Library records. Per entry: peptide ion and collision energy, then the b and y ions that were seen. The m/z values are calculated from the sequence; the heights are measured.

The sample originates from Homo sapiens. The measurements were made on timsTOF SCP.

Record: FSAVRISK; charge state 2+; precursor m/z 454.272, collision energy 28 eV
234.14	100	y2
347.23	74	y3
503.33	64	y4
561.31	48	b5
602.40	27	y5
673.44	55	y6
760.47	96	y7
761.43	42	b7

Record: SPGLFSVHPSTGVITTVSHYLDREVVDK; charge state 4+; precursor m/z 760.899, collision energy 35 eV
242.11	78	b3
355.20	100	b4
413.22	81	b8^2+
502.27	94	b5
505.26	84	b10^2+
589.32	25	y5
688.37	17	b7
825.43	37	b8
831.43	49	y14^2+
887.97	74	y15^2+
966.02	50	y17^2+
1108.58	70	y20^2+

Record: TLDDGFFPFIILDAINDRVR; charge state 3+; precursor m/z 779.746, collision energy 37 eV
445.19	40	b4
545.32	83	y4
649.28	65	b6
771.44	80	y13^2+
796.35	50	b7
843.48	44	y7
844.98	79	y14^2+
918.51	86	y15^2+
947.02	100	y16^2+
1062.05	83	y18^2+

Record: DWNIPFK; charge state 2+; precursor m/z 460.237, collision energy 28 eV
294.18	47	y2
302.11	62	b2
391.23	100	y3
416.16	31	b3
504.32	62	y4
529.24	21	b4
618.36	38	y5
626.29	53	b5
804.44	43	y6

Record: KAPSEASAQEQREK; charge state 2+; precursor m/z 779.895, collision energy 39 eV
513.27	51	b5
560.32	50	y4
671.34	100	b7
689.36	59	y5
999.47	6	b10
1046.52	18	y9

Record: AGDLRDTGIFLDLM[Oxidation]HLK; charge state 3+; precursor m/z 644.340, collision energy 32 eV
260.20	100	y2
544.29	81	y4
657.38	79	y5
772.40	81	y6
786.37	78	b8
885.49	73	y7
899.46	66	b9

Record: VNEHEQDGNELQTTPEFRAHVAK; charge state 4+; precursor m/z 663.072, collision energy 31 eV
426.68	75	b7^2+
455.19	46	b8^2+
512.21	54	b9^2+
527.79	41	y9^2+
576.73	58	b10^2+
609.26	24	b5
628.84	45	y11^2+
681.42	36	y6
692.87	100	y12^2+
737.32	34	b6
749.41	28	y13^2+
852.35	25	b7
870.96	17	y15^2+
909.37	28	b8
1023.41	25	b9
1054.58	25	y9
1152.46	19	b10

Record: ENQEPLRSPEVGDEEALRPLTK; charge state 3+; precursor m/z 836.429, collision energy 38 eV
458.30	87	y4
464.28	49	y8^2+
501.19	100	b4
528.81	62	y9^2+
798.52	23	y7
927.56	50	y8
1004.05	87	y18^2+
1180.56	85	b10
1228.65	75	y11

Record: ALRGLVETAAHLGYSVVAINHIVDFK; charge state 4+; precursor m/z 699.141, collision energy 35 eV
294.18	86	y2
508.28	62	y4
560.32	78	b11^2+
610.40	27	b6
616.86	44	b12^2+
752.91	75	y13^2+
758.42	36	y6
781.42	100	y14^2+
872.46	46	y7
1056.58	7	y9

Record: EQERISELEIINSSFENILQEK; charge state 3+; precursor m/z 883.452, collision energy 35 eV
404.21	33	y3
436.71	51	b7^2+
493.25	56	b8^2+
517.30	35	y4
557.77	100	b9^2+
597.80	62	y10^2+
614.31	48	b10^2+
670.86	54	b11^2+
711.37	49	y12^2+
771.39	43	b13^2+
873.47	33	y7
888.44	43	b15^2+
985.49	54	b8
1066.53	31	b18^2+
1107.57	36	y9
1114.54	29	b9
1123.07	58	b19^2+
1187.10	37	b20^2+
1340.71	42	b11

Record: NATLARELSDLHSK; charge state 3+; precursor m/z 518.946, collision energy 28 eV
287.14	54	b3
484.29	25	y4
578.31	100	y10^2+
599.31	54	y5
634.85	75	y11^2+
685.38	48	y12^2+
686.35	37	y6
720.89	25	y13^2+
756.40	38	b7

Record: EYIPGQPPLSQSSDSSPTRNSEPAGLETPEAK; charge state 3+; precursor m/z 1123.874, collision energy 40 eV
293.11	90	b2
406.20	99	b3
444.25	69	y4
545.29	71	y5
688.33	80	b6
844.44	80	y8
995.52	42	b9
1341.65	100	y26^2+
1342.65	63	y13
1482.71	68	y29^2+

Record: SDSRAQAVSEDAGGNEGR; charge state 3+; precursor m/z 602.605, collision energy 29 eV
358.67	56	b7^2+
408.20	47	b8^2+
446.20	41	b4
451.72	100	b9^2+
452.69	32	y9^2+
475.23	13	y4
517.24	31	b5
532.25	39	y5
545.74	67	y11^2+
589.27	34	y6
645.29	93	y13^2+
645.30	43	b6
660.31	42	y7
680.81	4	y14^2+
716.33	40	b7
775.33	27	y8
815.40	38	b8
904.38	38	y9
991.41	25	y10
1031.48	4	b10
1146.50	34	b11